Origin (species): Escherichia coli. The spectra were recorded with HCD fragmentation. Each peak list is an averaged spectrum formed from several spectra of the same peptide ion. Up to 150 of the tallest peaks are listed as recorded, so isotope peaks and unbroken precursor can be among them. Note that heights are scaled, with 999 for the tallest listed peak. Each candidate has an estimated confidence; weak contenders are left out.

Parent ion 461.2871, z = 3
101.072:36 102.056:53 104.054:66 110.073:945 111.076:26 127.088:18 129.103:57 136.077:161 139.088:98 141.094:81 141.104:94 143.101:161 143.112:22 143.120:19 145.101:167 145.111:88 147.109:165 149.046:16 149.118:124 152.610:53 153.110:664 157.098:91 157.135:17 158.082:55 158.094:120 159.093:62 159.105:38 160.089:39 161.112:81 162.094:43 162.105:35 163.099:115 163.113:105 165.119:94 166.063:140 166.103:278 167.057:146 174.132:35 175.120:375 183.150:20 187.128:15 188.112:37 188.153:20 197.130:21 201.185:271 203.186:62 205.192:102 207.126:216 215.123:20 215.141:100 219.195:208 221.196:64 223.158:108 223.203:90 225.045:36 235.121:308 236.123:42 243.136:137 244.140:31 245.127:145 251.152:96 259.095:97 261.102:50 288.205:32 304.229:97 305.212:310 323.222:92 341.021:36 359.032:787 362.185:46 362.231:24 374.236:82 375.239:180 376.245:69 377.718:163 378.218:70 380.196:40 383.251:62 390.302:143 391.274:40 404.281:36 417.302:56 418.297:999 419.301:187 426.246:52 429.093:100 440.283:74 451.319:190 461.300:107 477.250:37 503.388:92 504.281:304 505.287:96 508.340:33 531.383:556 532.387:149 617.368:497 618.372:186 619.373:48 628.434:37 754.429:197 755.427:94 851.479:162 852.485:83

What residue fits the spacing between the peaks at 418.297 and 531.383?
The two peaks differ by 113.086; this matches leucine or isoleucine (L/I), residue mass 113.084.

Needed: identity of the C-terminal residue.
R, arginine.

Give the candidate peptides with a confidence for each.
(+304.21)-LLPHLEISR
Assignment confidence: very strong, 99%

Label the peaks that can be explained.
b1 at 418.297; immonium H at 110.073; b2 at 531.383; y5 at 617.368; y1 at 175.120; whole tag at 305.212; int PH at 235.121; y4 at 504.281; int PH-CO at 207.126; y6 at 754.429; b1 iso1 at 419.301; y5 iso1 at 618.372; y3 at 375.239; y6++ at 377.718; y7 at 851.479; b2 iso1 at 532.387; y2-NH3 at 245.127; a1 at 390.302; int LE at 243.136; y1-NH3 at 158.094; int HL-CO at 223.158; int LE-CO at 215.141; int HL at 251.152; y4 iso1 at 505.287; y6 iso1 at 755.427; a2 at 503.388; y7 iso1 at 852.485; y6++ iso1 at 378.218; y3 iso1 at 376.245; b4++ at 383.251; immonium E at 102.056; y7++ at 426.246; y5 iso2 at 619.373; int HLE-H2O at 362.185; int PH iso1 at 236.123; int HLE at 380.196; int PHLE at 477.250; b3 at 628.434; y2-H2O at 244.140; immonium H iso1 at 111.076

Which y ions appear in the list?
y1, y3, y4, y5, y6 and y7.